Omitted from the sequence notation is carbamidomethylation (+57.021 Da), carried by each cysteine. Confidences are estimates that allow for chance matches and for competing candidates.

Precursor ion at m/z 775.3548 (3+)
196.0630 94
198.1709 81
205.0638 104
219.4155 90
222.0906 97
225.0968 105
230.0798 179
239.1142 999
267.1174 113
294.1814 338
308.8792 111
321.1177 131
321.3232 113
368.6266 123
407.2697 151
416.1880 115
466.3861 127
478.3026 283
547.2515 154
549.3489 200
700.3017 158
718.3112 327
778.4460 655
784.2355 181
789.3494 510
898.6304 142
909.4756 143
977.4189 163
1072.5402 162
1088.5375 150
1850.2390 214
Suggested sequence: THSYGTAAM[Oxidation]GCVYMGTAAALFK (prob. 0.75) or THSYGTAAMGCVYM[Oxidation]GTAAALFK (prob. 0.15)
Positional isomers that this scan does not fully resolve.
From protein: NADH dehydrogenase [ubiquinone] 1 alpha subcomplex subunit 11 (Ndufa11, Q9D8B4) | Protein positions: 105-126 | Taxon: Mus musculus | Precursor neutral mass: 2323.043 Da
Ion assignments (top candidate):
y2	294.1814
y3	407.2697
y4	478.3026
y5	549.3489
y8	778.4460
y9	909.4756
y10	1072.5402
b2	239.1142
b7	718.3112
b8	789.3494
b7-H2O	700.3017
internal-M[Oxidation]G	205.0638
internal-HS	225.0968

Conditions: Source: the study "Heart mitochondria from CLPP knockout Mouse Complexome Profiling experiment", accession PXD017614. The biological material was derived from Mus musculus. Conditions of this sample: material: heart mitochondria; extract: digitonin, BN-PAGE gel slices. Enzymatic digestion was performed using trypsin. Which instrument? Q Exactive. These are deconvoluted peaks, so an ion of higher charge, the precursor included, can appear at its 1+ m/z.